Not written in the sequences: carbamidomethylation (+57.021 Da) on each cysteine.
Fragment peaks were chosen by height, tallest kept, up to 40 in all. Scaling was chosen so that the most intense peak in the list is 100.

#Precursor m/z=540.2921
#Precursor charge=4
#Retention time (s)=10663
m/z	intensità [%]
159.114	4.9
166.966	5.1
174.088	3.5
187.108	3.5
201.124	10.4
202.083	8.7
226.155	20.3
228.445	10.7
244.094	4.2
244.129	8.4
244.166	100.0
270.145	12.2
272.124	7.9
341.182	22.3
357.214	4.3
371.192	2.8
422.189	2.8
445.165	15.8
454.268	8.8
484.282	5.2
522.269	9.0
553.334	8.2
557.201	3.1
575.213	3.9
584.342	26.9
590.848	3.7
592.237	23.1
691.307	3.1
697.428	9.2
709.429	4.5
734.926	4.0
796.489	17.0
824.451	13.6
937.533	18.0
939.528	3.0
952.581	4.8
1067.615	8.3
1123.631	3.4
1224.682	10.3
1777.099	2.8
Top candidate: NSDQFVTSVLDGVVLPKDPK (0.99)
Mods: none
Mass error: +3.5 ppm
Share of listed intensity explained: 73%
Cleavages seen: 11 of 19
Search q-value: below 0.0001
Precursor neutral mass: 2157.139 Da
Peak assignments: 159.114 internal-SV-CO; 174.088 a(2); 187.108 internal-SV; 201.124 internal-VT; 202.083 b(2); 226.155 y(2)-H2O; 244.094 internal-DQ; 244.129 internal-KD; 244.166 y(2); 272.124 internal-DGV; 341.182 y(3)-H2O; 371.192 internal-DGVV; 445.165 b(4); 454.268 internal-LPKD; 575.213 b(5)-NH3; 584.342 y(5); 590.848 y(11)^2; 592.237 b(5); 691.307 b(6); 697.428 y(6); 796.489 y(7); 952.581 y(9); 1067.615 y(10)

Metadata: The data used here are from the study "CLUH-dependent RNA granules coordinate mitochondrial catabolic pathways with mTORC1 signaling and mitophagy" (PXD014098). The sample was taken from Mus musculus. Sample details: material: primary hepatocytes; genotype: liver-specific Cluh knockout. Proteins were cut into peptides with trypsin. Fragmentation was carried out by HCD, with Q Exactive as the instrument.